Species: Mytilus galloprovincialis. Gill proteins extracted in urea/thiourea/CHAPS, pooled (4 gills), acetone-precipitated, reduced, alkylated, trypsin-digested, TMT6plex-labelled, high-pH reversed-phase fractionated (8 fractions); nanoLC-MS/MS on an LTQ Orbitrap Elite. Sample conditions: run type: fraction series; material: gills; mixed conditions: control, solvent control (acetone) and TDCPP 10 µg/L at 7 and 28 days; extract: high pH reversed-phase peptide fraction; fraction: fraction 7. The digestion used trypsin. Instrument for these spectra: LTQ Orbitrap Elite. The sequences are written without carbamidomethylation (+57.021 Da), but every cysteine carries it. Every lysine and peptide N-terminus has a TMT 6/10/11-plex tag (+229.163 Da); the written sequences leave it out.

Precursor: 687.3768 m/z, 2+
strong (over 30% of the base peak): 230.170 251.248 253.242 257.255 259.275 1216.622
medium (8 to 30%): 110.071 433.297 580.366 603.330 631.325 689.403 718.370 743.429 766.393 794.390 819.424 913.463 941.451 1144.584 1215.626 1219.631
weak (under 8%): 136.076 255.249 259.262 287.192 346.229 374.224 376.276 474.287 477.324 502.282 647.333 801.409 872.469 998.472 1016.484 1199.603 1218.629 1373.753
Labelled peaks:
  230.170 whole tag
  631.325 b4
  794.390 b5
  580.366 y3
  433.297 y2
  743.429 y4
  766.393 a5
  941.451 b6
  603.330 a4
  913.463 a6
  1373.753 parent
  374.224 b2
  376.276 y1
  502.282 b3
  872.469 y5
  998.472 b7
  474.287 a3
  287.192 b1
  346.229 a2
  136.076 imm Y
Hits:
* GSQEYFGK - 0.99
Chemical formula: C57[13C]8H98N12[15N]2O18
Precursor mass error: -0.2 ppm
Intensity explained: 31%
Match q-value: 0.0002
Protein: thioredoxin-dependent peroxiredoxin (MGAL_10B024559, A0A8B6FK09)
Position in protein: 107-114